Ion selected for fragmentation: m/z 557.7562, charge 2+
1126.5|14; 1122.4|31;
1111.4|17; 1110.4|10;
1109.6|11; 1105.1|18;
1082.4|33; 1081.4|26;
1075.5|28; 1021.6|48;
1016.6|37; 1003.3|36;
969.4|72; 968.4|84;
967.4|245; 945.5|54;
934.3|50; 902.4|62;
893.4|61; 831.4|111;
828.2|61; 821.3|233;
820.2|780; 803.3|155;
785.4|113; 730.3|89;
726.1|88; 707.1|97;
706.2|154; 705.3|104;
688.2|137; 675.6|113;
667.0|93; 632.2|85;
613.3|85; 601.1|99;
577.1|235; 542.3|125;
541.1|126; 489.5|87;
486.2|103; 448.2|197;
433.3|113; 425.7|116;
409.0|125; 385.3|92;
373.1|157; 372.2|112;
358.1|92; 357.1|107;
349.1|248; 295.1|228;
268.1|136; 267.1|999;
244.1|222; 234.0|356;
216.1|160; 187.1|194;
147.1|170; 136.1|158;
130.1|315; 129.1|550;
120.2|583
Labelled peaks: 147.1: y1 +K; 234.0: y2 +S; 349.1: y3 +D; 448.2: y4 +V; 577.1: y5 +E; 706.2: y6 +E; 820.2: y7 +N; 967.4: y8 +F; 295.1: b2 +FF; 409.0: b3 +N; 129.1: y1-H2O; 688.2: y6-H2O; 267.1: a2; 821.3: y7+i
Peptide: FFNEEVDSK
Estimated confidence: 99%
Mods: none | Formula: C50H71N11O18 | Monoisotopic mass: 1113.4979 Da | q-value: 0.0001 | From protein: Complex I assembly factor ACAD9, mitochondrial (acad9.S, Q6DDF2) | Organism: Xenopus laevis | Observed mass: 1113.498 Da

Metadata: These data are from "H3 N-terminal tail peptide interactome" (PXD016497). Biological source: Xenopus laevis. Recorded for this sample: material: egg extract; extract: biotinylated H3.3 N-terminal tail peptide pull-down, streptavidin beads. enzyme=trypsin. The peptide ions were fragmented by HCD; the mass spectrometer was Orbitrap Fusion. Expect fragment mass errors of up to 0.5 m/z.